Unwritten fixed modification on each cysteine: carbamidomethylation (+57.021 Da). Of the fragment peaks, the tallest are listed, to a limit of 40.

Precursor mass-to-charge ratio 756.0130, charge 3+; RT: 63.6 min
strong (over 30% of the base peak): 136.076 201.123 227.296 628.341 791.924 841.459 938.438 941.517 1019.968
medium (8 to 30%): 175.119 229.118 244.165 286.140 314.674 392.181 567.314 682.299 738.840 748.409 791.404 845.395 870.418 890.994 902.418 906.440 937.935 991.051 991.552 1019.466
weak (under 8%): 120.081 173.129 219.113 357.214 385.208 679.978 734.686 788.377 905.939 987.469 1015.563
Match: none found
Observed mass: 2265.017 Da

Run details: The specimen is from Homo sapiens. Enzymatic digestion was performed using trypsin. MS/MS on Orbitrap Exploris 480, fragmentation by HCD.